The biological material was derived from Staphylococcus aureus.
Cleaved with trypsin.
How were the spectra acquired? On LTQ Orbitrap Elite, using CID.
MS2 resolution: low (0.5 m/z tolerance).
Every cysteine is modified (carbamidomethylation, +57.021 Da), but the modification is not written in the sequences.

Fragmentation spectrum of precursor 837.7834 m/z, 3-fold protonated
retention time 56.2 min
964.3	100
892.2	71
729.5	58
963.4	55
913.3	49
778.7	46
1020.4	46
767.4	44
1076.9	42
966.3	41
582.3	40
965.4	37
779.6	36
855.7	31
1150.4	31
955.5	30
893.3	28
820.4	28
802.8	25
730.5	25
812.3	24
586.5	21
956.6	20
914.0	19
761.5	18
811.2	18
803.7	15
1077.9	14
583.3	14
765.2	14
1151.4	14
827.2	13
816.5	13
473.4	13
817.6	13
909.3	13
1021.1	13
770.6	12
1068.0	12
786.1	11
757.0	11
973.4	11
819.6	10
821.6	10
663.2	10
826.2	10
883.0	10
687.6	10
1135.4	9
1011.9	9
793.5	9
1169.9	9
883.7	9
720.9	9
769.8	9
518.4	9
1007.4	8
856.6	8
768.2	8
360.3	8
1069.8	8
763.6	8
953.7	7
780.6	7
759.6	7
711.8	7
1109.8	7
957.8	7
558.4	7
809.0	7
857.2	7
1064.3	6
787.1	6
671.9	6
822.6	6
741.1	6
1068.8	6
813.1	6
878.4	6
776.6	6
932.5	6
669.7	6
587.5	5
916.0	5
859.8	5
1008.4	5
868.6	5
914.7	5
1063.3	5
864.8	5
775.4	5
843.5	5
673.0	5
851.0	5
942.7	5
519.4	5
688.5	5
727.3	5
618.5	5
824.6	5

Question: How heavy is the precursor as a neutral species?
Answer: 2510.328 Da. Working: subtract the proton mass 1.00728 from the m/z, then multiply by 3.

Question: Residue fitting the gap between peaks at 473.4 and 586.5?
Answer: Gap 113.1: leucine or isoleucine (L/I), residue mass 113.1.

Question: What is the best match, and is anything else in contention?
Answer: {"LVM(ox)LLTDSPSIRDVLLFPYM(ox)R": "99%"}

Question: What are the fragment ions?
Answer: 360.3 [b(3)] | 473.4 [b(4)] | 582.3 [y(4)] | 583.3 [y(4) iso1] | 586.5 [b(5)] | 587.5 [b(5) iso1] | 671.9 [b(12) 2+] | 687.6 [b(6)] | 688.5 [b(6) iso1] | 729.5 [y(5) or b(13) 2+] | 763.6 [y(12) 2+] | 767.4 [y(19) 3+] | 812.3 [y(13) 2+] | 855.7 [y(14) 2+] | 892.2 [b(16) 2+] | 913.3 [y(15) 2+] | 955.5 [y(7)] | 956.6 [y(7) iso1] | 963.4 [y(16) 2+] | 1020.4 [y(17) 2+] | 1076.9 [y(18) 2+] | 1150.4 [y(19) 2+]

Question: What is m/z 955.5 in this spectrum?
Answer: mz=955.5; ion=y(7); description=the last 7 residues (LLFPYMR), charge 1+

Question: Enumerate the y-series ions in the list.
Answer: y4, y7, y12, y13, y14, y15, y16, y17, y18 and y19.

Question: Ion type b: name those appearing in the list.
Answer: b3, b4, b5, b6, b12 and b16.

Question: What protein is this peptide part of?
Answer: Lysine--tRNA ligase (lysS, Q53638), residues 473 to 493 (not unique: other genes encoding it, 2).